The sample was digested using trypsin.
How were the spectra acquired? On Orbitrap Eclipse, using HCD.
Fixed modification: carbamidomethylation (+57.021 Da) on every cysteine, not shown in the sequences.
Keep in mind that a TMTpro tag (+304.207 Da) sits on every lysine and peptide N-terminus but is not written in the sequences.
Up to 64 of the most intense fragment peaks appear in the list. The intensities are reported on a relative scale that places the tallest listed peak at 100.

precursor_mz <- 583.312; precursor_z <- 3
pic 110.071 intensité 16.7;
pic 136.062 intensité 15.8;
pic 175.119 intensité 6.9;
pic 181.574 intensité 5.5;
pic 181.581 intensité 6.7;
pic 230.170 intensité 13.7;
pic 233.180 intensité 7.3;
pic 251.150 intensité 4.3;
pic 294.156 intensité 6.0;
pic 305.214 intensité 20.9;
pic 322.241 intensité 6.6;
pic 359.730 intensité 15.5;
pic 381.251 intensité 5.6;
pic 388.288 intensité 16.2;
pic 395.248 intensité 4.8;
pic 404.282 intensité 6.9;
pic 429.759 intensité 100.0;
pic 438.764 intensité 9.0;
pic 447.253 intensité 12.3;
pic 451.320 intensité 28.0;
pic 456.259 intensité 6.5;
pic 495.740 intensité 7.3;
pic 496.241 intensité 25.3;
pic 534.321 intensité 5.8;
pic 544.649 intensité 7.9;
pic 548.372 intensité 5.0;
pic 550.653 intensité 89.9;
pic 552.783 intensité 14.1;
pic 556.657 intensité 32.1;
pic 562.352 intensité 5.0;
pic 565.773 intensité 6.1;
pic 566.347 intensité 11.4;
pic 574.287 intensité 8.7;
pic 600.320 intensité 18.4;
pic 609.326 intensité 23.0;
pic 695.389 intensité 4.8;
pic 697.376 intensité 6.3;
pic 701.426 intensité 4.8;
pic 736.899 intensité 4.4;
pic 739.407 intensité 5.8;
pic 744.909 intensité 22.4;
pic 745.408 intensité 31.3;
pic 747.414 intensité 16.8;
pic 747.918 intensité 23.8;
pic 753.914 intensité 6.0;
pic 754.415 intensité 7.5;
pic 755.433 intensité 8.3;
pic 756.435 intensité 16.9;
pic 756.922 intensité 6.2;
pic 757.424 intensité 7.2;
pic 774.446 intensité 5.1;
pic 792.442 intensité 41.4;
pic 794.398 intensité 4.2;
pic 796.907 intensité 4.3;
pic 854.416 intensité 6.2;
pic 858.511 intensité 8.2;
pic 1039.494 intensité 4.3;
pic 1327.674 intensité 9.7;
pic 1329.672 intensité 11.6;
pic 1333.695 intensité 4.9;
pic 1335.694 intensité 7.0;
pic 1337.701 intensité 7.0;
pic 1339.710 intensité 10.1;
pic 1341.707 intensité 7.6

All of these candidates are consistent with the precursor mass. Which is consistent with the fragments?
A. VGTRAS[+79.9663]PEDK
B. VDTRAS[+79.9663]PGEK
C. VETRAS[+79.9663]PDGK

VGTRAS[+79.9663]PEDK, option A.

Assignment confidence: 0.99
Ion assignments: 451.320 y1+ | 566.347 y2+ | 695.389 y3+ | 792.442 y4+ | 404.282 b1+ | 562.352 b3+ | 359.730 b4++ | 395.248 b5++ | 701.426 b4-NH3+ | 858.511 b6-H3PO4+ | 429.759 b6-H3PO4++ | 600.320 b9-H3PO4++ | 550.653 precursor-H3PO4+++ | 305.214 whole tag